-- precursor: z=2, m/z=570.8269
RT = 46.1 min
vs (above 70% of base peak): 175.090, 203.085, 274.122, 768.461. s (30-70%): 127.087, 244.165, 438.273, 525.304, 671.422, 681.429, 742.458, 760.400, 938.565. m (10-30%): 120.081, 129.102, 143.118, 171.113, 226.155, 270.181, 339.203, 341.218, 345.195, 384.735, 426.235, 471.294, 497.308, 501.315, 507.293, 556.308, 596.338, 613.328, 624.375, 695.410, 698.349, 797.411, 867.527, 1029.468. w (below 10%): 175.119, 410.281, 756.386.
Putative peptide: AMAVSPLGAVPK
ID confidence: very high
Mods: none | Chemical formula: C51H89N13O14S | Calculated mass: 1139.6373 Da | Precursor error: +1.7 ppm | Explained intensity: 57% | From protein: Peroxisomal leader peptide-processing protease (TYSND1, Q2T9J0) | Residues: 204-215 | Neutral mass: 1139.639 Da
Identified fragments:
129.102: y1-H2O
143.118: int. AV-CO
171.113: int. AV
175.090: a2
203.085: b2
226.155: y2-H2O
244.165: y2
274.122: b3
339.203: int. PLGA
341.218: y7++
384.735: y8++
438.273: int. PLGAV
471.294: y5
681.429: y7
768.461: y8
867.527: y9
938.565: y10

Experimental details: Sample species: Homo sapiens. Peptide fragmentation: HCD.